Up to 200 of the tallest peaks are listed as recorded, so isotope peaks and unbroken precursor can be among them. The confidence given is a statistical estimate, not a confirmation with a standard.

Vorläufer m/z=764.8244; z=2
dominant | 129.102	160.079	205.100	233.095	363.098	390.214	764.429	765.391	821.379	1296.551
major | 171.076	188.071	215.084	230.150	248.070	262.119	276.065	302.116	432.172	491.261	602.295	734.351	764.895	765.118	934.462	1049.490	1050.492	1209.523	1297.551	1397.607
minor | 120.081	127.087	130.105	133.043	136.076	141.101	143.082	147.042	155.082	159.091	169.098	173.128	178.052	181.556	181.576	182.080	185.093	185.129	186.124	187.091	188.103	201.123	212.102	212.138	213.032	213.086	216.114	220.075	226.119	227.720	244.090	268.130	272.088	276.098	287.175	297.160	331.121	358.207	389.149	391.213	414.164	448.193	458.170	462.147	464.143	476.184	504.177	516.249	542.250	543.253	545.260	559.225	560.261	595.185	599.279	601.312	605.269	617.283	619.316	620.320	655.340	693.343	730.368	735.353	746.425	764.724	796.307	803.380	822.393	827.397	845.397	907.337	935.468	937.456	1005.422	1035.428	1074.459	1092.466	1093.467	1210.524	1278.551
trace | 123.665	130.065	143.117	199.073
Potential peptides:
1. MTSC[Carbamidomethyl]DLSDQTKGW 0.99
Mods: carbamidomethylation on C4; Chemical formula: C62H97N17O24S2; Theoretical neutral mass: 1527.6334 Da; Error: +0.6 ppm; Cleavages seen: 12 of 12; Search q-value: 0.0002; Organism: Homo sapiens; Measured neutral mass: 1527.634 Da; Stretches of unproven order: none
Peak labels:
133.043	C(cam) immonium
159.091	W immonium
173.128	LS-CO internal
186.124	KG internal
201.123	LS internal
205.100	y1
212.138	TK-H2O internal
215.084	b2-H2O
220.075	SC[Carbamidomethyl]-CO internal
230.150	TK internal
233.095	b2
248.070	SC[Carbamidomethyl] internal
262.119	y2
276.065	C[Carbamidomethyl]D internal
302.116	b3-H2O
358.207	QTK internal
363.098	SC[Carbamidomethyl]D internal
389.149	C[Carbamidomethyl]DL internal
390.214	y3
391.213	y3 13C
432.172	SDQT internal
462.147	b4-H2O
464.143	TSC[Carbamidomethyl]D internal
476.184	SC[Carbamidomethyl]DL internal
491.261	y4
516.249	y9-H2O^2
595.185	b5
601.312	y5-H2O
602.295	y5-NH3
605.269	y10^2
619.316	y5
620.320	y5 13C
734.351	y6
735.353	y6 13C
821.379	y7
934.462	y8
935.468	y8 13C
1049.490	y9
1050.492	y9 13C
1209.523	y10
1210.524	y10 13C
1278.551	y11-H2O
1296.551	y11
1297.551	y11 13C
1397.607	y12

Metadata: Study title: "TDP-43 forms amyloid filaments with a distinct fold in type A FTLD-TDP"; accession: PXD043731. The sample analysed here came from Homo sapiens. Proteolysis was carried out with chymotrypsin. These are HCD spectra acquired on Orbitrap Eclipse.